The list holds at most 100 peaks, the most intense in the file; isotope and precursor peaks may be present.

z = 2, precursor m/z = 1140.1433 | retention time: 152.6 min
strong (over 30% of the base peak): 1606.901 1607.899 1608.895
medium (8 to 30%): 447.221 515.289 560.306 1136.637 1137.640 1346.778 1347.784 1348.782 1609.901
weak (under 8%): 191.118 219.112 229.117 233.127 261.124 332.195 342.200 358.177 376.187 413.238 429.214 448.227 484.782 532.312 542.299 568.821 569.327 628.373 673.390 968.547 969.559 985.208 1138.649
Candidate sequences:
1. AFLDLLPYPLPAPQQEVVLR	90%
Theoretical neutral mass: 2278.2725 Da; Cleavages seen: 8 of 19; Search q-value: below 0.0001; Precursor neutral mass: 2278.272 Da
Assigned peaks: 191.118: a2 | 219.112: b2 | 229.117: int(LD) | 233.127: int(PY-CO) | 261.124: int(PY) | 332.195: b3 | 342.200: int(LDL) | 358.177: int(PYP) | 376.187: int(FLD) | 429.214: b4-H2O | 447.221: b4 | 448.227: b4 13C | 532.312: a5 | 542.299: b5-H2O | 560.306: b5 | 568.821: y10^2 | 569.327: y10^2 13C | 673.390: b6 | 968.547: y8 | 969.559: y8 13C | 1136.637: y10 | 1346.778: y12 | 1347.784: y12 13C | 1348.782: y12 13C2 | 1606.901: y14

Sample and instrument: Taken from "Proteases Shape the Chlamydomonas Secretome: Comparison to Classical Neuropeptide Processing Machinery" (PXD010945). Sample species: Chlamydomonas reinhardtii. Digestion protease: trypsin. Measured on Orbitrap Fusion.